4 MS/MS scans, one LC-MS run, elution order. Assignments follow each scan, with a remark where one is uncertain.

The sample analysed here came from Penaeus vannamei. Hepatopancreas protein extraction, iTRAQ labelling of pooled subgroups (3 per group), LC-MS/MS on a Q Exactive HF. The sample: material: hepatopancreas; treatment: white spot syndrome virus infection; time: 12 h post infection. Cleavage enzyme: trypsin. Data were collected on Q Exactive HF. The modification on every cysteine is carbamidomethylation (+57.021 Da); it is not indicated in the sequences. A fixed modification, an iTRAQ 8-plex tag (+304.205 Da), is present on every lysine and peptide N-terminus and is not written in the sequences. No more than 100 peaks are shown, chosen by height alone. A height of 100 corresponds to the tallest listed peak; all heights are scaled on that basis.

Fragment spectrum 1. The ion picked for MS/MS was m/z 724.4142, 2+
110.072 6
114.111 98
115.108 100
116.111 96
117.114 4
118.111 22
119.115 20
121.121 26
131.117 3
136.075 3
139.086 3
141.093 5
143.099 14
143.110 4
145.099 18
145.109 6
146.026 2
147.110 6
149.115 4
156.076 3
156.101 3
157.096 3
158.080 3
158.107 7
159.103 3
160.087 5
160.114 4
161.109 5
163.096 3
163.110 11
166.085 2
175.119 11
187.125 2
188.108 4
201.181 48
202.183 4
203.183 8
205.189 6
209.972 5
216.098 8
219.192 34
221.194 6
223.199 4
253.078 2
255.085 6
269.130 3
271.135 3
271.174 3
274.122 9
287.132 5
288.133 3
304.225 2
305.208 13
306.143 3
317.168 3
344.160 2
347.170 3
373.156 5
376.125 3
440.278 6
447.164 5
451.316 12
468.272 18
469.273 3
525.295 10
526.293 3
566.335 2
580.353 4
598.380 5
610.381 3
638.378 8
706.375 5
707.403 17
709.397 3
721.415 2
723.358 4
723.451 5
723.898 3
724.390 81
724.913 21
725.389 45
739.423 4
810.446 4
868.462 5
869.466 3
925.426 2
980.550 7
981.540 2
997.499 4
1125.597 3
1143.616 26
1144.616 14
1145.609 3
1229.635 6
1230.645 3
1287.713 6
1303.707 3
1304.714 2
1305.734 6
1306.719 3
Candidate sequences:
#1 YGLTEEK: very strong
Intensity explained: 45%
Peak annotations: 115.108 tag reporter; 114.111 tag reporter; 116.111 tag reporter; 121.121 tag reporter; 118.111 tag reporter; 119.115 tag reporter; 468.272 b1; 305.208 intact tag; 451.316 y1; 525.295 b2; 638.378 b3; 980.550 y6; 440.278 a1; 868.462 b5; 580.353 y2; 117.114 tag reporter; 810.446 y4; 997.499 b6; 739.423 b4; 610.381 a3; 469.273 b1 13C; 709.397 y3; 869.466 b5 13C; 136.075 immonium Y; 721.415 b4-H2O

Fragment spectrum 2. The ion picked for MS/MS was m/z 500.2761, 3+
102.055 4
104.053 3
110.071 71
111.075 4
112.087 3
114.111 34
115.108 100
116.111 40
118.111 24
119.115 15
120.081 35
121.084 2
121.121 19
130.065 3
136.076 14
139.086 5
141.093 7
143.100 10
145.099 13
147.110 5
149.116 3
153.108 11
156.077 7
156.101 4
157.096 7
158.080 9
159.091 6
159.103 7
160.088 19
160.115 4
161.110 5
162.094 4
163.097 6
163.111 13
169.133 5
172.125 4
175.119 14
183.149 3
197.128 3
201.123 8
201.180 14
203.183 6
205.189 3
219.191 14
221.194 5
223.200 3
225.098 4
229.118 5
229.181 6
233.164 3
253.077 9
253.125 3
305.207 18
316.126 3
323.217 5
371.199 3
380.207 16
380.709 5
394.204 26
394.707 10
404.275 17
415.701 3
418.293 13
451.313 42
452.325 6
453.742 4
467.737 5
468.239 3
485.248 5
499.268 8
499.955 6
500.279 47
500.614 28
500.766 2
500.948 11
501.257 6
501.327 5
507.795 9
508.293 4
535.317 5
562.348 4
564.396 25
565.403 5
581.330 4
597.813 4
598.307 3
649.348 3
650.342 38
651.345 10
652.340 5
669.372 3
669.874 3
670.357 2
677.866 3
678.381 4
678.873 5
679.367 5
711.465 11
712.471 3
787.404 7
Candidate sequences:
#1 LPVREDFYR: moderate
Peak annotations: 115.108 tag reporter; 500.279 precursor+++; 116.111 tag reporter; 114.111 tag reporter; 500.614 precursor+++ 13C; 118.111 tag reporter; 121.121 tag reporter; 119.115 tag reporter; 136.076 immonium Y; 175.119 y1; 418.293 b1; 500.948 precursor+++ 13C2; 507.795 b6++; 485.248 y3; 508.293 b6++ 13C; 102.055 immonium E; 581.330 b7++; 112.087 immonium R-NH3

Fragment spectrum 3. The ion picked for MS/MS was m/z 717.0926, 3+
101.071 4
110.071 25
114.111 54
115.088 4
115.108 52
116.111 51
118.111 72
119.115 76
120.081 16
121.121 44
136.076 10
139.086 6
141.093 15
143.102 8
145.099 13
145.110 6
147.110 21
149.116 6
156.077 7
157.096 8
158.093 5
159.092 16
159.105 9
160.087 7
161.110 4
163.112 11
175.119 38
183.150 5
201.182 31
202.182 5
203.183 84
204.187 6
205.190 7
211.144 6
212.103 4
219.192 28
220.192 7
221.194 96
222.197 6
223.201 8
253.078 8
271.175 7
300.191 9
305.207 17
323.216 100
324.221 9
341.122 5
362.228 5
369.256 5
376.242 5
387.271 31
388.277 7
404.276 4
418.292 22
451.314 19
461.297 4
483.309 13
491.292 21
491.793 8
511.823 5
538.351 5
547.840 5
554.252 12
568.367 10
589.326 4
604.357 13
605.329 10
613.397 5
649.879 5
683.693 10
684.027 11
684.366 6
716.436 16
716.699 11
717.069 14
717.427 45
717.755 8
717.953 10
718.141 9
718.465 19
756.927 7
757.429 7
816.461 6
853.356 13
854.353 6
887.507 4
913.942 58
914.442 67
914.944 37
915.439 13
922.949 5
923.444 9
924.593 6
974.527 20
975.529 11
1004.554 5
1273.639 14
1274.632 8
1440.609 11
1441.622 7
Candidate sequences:
#1 KEDIFGVDVSK: strong
Intensity explained: 25%
From protein: Uncharacterized protein (C7M84_015402, A0A3R7MP64)
Peak annotations: 119.115 tag reporter; 118.111 tag reporter; 114.111 tag reporter; 115.108 tag reporter; 116.111 tag reporter; 121.121 tag reporter; 491.292 b3++; 451.314 y1; 491.793 b3++ 13C; 757.429 b8++ 13C; 756.927 b8++; 538.351 y2; 649.879 b6++; 369.256 b1++; 547.840 b4++

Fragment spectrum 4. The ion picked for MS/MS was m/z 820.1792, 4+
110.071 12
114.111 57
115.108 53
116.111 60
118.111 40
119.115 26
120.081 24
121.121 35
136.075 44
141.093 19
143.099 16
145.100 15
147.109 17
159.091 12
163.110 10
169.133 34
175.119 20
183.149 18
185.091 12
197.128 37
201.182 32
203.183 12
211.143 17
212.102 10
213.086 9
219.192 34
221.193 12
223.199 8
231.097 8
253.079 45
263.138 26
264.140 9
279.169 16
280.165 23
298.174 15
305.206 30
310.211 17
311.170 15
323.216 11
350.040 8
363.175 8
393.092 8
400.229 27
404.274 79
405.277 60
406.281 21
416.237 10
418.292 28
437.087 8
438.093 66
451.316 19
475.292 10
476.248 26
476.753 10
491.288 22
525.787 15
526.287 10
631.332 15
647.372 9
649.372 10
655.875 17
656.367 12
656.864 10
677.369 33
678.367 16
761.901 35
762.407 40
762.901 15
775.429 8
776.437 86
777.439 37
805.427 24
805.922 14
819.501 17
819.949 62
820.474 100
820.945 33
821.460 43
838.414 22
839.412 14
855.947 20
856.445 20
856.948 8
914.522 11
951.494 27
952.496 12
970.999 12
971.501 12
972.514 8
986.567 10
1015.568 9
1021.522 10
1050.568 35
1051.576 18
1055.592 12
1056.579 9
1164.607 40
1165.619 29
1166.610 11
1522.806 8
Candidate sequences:
#1 WWVPLSYTTETSPDFETTKPQR: very strong
Intensity explained: 37%
From protein: Aminopeptidase (C7M84_014558, A0A423ST31)
Location: 600-621
Peak annotations: 776.437 b3; 116.111 tag reporter; 114.111 tag reporter; 115.108 tag reporter; 136.075 immonium Y; 762.407 y10++ 13C; 118.111 tag reporter; 777.439 b3 13C; 761.901 y10++; 121.121 tag reporter; 677.369 b2; 400.229 y3; 119.115 tag reporter; 805.427 y11++; 280.165 int(PLS-H2O); 491.288 b1; 175.119 y1; 856.445 y12++ 13C; 855.947 y12++; 310.211 int(VPL); 655.875 y8++; 678.367 b2 13C; 298.174 int(PLS); 805.922 y11++ 13C; 1055.592 b6-H2O; 971.501 y14++ 13C; 970.999 y14++; 159.091 immonium W; 649.372 a2; 1021.522 y15++; 986.567 b5; 856.948 y12++ 13C2; 1522.806 y10